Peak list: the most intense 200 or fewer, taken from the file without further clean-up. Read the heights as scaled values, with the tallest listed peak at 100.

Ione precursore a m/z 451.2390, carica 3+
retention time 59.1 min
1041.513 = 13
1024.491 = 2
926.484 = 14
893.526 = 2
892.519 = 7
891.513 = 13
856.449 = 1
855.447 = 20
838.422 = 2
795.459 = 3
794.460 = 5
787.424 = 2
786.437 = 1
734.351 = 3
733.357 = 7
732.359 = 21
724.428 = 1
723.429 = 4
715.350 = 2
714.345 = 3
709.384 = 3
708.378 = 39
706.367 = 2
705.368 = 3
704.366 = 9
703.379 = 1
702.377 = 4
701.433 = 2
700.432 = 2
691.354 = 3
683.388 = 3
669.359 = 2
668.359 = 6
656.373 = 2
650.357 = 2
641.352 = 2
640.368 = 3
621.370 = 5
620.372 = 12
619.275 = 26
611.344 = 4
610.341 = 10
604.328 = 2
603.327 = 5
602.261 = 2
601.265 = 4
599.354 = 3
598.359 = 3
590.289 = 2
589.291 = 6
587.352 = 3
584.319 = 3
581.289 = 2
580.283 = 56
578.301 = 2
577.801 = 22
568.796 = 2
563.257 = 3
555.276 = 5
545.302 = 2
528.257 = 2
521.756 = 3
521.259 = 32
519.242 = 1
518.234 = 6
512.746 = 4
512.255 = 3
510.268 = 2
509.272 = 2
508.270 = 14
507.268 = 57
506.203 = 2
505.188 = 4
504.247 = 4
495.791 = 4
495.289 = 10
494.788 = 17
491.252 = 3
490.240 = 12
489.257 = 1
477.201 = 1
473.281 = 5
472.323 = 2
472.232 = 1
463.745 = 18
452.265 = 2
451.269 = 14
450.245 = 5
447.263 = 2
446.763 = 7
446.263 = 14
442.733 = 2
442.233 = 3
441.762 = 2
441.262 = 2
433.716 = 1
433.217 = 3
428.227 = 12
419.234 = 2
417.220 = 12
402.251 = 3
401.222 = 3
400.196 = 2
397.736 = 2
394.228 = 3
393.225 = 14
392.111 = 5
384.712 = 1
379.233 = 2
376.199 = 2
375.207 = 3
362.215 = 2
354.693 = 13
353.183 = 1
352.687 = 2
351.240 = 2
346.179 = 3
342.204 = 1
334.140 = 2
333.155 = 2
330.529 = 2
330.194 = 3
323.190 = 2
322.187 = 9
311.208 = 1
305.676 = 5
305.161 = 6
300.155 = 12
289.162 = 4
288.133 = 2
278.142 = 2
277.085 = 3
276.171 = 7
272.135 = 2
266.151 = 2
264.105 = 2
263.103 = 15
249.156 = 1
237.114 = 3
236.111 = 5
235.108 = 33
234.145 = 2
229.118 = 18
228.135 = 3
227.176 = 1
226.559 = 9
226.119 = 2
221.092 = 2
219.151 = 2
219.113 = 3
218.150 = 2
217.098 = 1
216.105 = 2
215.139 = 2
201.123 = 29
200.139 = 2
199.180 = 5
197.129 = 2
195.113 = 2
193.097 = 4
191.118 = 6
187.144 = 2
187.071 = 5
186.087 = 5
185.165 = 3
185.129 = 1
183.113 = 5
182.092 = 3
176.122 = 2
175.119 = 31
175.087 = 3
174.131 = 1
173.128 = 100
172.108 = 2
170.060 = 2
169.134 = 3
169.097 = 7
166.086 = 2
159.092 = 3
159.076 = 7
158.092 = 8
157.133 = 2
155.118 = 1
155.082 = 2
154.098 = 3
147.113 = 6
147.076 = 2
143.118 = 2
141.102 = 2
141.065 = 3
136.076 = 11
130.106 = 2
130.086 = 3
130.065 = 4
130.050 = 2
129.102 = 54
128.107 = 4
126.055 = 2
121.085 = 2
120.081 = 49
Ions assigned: [(175.12, "y1"), (322.19, "y2"), (393.23, "y3"), (507.27, "y4"), (489.26, "y8++"), (375.21, "b3"), (504.25, "b4"), (619.28, "b5"), (732.36, "b6"), (158.09, "y1-NH3"), (305.16, "y2-NH3"), (376.20, "y3-NH3"), (490.24, "y4-NH3"), (603.33, "y5-NH3"), (311.21, "b3-CH4SO"), (555.28, "b5-CH4SO"), (601.27, "b5-H2O"), (668.36, "b6-CH4SO"), (714.35, "b6-H2O"), (704.37, "a6"), (333.16, "NAF internal"), (342.20, "DIL internal"), (392.11, "M[Oxidation]ED internal"), (120.08, "imm(F)"), (121.09, "imm(F) M+1"), (176.12, "y1 M+1"), (323.19, "y2 M+1"), (394.23, "y3 M+1"), (508.27, "y4 M+1"), (509.27, "y4 M+2"), (604.33, "y5-NH3 M+1"), (669.36, "b6-CH4SO M+1"), (705.37, "a6 M+1"), (706.37, "a6 M+2"), (715.35, "b6-H2O M+1"), (733.36, "b6 M+1")]
Ranked matches:
  KVM[Oxidation]EDILNAFR (prob. 0.99)
Modified residues: oxidation on M3 | Calculated mass: 1350.6966 Da | Precursor mass error: -1.0 ppm | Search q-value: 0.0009 | Source protein: (E)-4-hydroxy-3-methyl-but-2-enyl pyrophosphate reductase (Ferpe_1885, H9UEJ1) | Position in protein: 406-416 | Species: Fervidobacterium pennivorans | Residues whose order the peaks leave open: K1-M3

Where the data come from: The sample comes from Fervidobacterium pennivorans DSM 9078. Protease used: trypsin. Spectra from Orbitrap Exploris 480.